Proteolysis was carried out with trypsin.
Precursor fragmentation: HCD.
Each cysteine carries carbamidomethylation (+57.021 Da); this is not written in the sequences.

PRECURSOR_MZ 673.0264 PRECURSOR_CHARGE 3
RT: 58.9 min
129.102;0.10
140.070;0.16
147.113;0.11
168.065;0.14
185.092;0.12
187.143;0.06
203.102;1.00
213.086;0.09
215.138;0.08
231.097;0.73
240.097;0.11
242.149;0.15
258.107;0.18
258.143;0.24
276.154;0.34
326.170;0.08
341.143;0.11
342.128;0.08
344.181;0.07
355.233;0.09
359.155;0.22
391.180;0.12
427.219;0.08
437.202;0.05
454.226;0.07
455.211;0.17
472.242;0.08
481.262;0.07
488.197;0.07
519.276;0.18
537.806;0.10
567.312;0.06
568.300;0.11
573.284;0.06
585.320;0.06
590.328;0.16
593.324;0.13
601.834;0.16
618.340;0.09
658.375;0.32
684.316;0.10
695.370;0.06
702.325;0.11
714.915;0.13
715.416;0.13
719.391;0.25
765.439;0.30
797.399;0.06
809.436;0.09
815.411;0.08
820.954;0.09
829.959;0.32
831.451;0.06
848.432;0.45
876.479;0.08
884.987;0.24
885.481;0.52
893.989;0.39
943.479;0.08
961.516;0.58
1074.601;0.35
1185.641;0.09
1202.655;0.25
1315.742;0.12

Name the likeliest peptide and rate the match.
  TEQETLLQIIETVKDEK: 99%

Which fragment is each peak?
y1 = 147.113, y2 = 276.154, y3 = 391.180, y4 = 519.276, y5 = 618.340, y6 = 719.391, y7 = 848.432, y8 = 961.516, y8++ = 481.262, y9 = 1074.601, y9++ = 537.806, y10 = 1202.655, y10++ = 601.834, y11 = 1315.742, y11++ = 658.375, y12++ = 714.915, y13++ = 765.439, y14++ = 829.959, y15++ = 893.989, b2 = 231.097, b3 = 359.155, b4 = 488.197, b6 = 702.325, b7 = 815.411, y1-H2O = 129.102, y2-H2O = 258.143, y10-NH3 = 1185.641, y10-NH3++ = 593.324, y14-H2O++ = 820.954, y15-H2O++ = 884.987, y15-NH3++ = 885.481, b2-H2O = 213.086, b3-H2O = 341.143, b3-NH3 = 342.128, b6-H2O = 684.316, b7-H2O = 797.399, a2 = 203.102, int. TL-CO = 187.143, int. TL = 215.138, int. EQ-H2O = 240.097, int. LQ = 242.149, int. EQ = 258.107, int. ETL-H2O = 326.170, int. ETL = 344.181, int. LLQ = 355.233, int. QETL = 472.242, y12++ isotope = 715.416